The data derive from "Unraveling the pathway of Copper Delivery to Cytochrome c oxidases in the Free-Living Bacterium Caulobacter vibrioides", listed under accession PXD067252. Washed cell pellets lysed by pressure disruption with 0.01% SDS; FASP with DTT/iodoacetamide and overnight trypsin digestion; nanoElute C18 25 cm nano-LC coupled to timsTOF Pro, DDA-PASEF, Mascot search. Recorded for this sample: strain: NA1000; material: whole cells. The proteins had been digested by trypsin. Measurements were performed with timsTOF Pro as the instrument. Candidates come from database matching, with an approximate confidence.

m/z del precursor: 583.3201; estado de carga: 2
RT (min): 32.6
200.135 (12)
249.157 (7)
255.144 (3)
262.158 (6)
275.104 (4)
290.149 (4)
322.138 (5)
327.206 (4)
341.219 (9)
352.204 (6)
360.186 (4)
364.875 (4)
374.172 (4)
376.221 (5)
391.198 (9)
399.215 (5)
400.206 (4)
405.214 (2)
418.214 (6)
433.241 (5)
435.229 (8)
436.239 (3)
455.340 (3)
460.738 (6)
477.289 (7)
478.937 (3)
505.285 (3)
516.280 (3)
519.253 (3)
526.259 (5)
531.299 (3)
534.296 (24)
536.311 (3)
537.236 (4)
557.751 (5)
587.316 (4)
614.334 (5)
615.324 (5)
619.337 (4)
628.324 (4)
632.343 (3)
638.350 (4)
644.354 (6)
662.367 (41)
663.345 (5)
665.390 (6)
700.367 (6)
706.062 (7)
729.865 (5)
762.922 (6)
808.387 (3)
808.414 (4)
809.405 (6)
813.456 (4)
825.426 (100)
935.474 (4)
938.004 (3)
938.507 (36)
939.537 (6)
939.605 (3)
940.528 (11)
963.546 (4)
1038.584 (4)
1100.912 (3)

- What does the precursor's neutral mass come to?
  The m/z less the proton mass (1.00728), all multiplied by 2, is 1164.626 Da.

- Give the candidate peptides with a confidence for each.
  GAVIYQVYPR - firm, 99%

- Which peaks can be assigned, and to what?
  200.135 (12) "unknown"
249.157 (7) "unknown"
255.144 (3) "y2-NH3"
262.158 (6) "unknown"
275.104 (4) "unknown"
290.149 (4) "unknown"
322.138 (5) "unknown"
327.206 (4) "unknown"
341.219 (9) "b4"
352.204 (6) "unknown"
360.186 (4) "unknown"
364.875 (4) "unknown"
374.172 (4) "unknown"
376.221 (5) "internal-VIY"
391.198 (9) "internal-YQV"
399.215 (5) "unknown"
400.206 (4) "unknown"
405.214 (2) "internal-IYQ"
418.214 (6) "y3-NH3"
433.241 (5) "unknown"
435.229 (8) "y3"
436.239 (3) "unknown"
455.340 (3) "unknown"
460.738 (6) "unknown"
477.289 (7) "unknown"
478.937 (3) "unknown"
505.285 (3) "unknown"
516.280 (3) "unknown"
519.253 (3) "unknown"
526.259 (5) "unknown"
531.299 (3) "unknown"
534.296 (24) "y4"
536.311 (3) "unknown"
537.236 (4) "unknown"
557.751 (5) "unknown"
587.316 (4) "unknown"
614.334 (5) "b6-H2O"
615.324 (5) "b6-NH3"
619.337 (4) "unknown"
628.324 (4) "unknown"
632.343 (3) "b6"
638.350 (4) "unknown"
644.354 (6) "unknown"
662.367 (41) "y5"
663.345 (5) "unknown"
665.390 (6) "unknown"
700.367 (6) "unknown"
706.062 (7) "unknown"
729.865 (5) "unknown"
762.922 (6) "unknown"
808.387 (3) "y6-NH3"
808.414 (4) "unknown"
809.405 (6) "unknown"
813.456 (4) "unknown"
825.426 (100) "y6"
935.474 (4) "unknown"
938.004 (3) "unknown"
938.507 (36) "y7"
939.537 (6) "unknown"
939.605 (3) "unknown"
940.528 (11) "unknown"
963.546 (4) "unknown"
1038.584 (4) "unknown"
1100.912 (3) "unknown"

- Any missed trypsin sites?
  No, none.